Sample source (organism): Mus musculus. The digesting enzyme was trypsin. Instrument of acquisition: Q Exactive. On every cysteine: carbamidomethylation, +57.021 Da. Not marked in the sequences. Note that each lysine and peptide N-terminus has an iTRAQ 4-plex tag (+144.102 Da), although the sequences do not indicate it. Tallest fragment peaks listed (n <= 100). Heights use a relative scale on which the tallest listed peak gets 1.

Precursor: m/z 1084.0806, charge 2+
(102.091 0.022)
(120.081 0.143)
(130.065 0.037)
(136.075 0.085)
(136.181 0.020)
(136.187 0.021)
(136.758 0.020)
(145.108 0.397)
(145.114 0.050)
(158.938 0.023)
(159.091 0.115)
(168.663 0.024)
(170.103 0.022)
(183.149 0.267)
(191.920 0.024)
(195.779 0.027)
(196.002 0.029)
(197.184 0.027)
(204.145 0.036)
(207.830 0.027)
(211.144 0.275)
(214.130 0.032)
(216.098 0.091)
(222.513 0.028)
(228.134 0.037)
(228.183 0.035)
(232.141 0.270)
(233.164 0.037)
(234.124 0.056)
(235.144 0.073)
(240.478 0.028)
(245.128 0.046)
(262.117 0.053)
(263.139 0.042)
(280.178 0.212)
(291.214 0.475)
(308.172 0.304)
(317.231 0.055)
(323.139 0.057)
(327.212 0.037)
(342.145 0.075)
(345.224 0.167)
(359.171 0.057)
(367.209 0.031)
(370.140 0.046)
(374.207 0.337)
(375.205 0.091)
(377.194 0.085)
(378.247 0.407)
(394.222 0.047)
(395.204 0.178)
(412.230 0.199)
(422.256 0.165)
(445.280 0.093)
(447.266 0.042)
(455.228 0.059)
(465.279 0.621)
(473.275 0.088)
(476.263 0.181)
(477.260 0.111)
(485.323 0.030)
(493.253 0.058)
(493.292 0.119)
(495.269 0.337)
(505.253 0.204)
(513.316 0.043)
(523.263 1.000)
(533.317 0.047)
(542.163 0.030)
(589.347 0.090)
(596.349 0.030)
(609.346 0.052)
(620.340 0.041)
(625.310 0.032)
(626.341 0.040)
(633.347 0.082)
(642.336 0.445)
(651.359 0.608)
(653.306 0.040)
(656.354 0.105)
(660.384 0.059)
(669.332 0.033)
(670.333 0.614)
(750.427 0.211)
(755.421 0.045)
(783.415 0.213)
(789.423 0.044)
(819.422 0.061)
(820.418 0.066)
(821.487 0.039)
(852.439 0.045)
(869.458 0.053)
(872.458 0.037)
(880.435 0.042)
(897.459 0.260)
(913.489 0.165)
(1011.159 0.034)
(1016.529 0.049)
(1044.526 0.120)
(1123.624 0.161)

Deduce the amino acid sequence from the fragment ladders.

Neutral precursor mass: 2166.147 Da, from m/z 1084.0806 at charge 2+.

y ladder from the C-terminus, baseline water + proton = 19.018:
y1 291.214: +272.196 = K(+144.10)
y2 378.247: +87.033 = S
y3 465.279: +87.032 = S
y4 651.359: +186.080 = W
y5 750.427: +99.068 = V
y6 913.489: +163.062 = Y
y8 1123.624: +210.135 = a gap consistent with L/I + P
Gap from the last y ion to MH+: 1043.53 = a gap, not read here

b ions: N-terminus first, starting mass one proton (1.007):
b1 308.172: +307.165 = Y with the terminal +144.10
b2 395.204: +87.032 = S
b3 523.263: +128.059 = Q
b4 670.333: +147.070 = F
b5 783.415: +113.082 = L/I
b6 897.459: +114.044 = N
b7 1044.526: +147.067 = F

The steps fix YSQFLNF<gap 210.135>YVWSSK, where a mass stands for residues that they leave open. L = Leu or Ile.

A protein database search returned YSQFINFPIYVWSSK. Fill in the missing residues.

- PI: calculated 210.137, observed 210.135
The peptide's calculated mass is 2166.139 Da.

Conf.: 0.99
Fragment ions: imm. F = 120.08, imm. Y = 136.08, cleaved tag = 145.11, imm. W = 159.09, internal-PI-28 = 183.15, internal-PI = 211.14, internal-SQ = 216.10, internal-IN = 228.13, internal-NF-28 = 234.12, internal-YV-28 = 235.14, internal-FP = 245.13, internal-NF = 262.12, internal-YV = 263.14, a1 = 280.18, y1 = 291.21, b1 = 308.17, internal-NFP = 359.17, a2 = 367.21, internal-PIY = 374.21, internal-FIN = 375.21, b2-18 = 377.19, y2 = 378.25, b2 = 395.20, y3-18 = 447.27, y3 = 465.28, internal-PIYV = 473.28, a3 = 495.27, b3-18 = 505.25, b3 = 523.26, y4-18 = 633.35, a4 = 642.34, y4 = 651.36, b4-17 = 653.31, b4 = 670.33, y5 = 750.43, a5 = 755.42, b5 = 783.42, a6 = 869.46, b6-17 = 880.44, b6 = 897.46, y6 = 913.49, a7 = 1016.53, b7 = 1044.53, y8 = 1123.62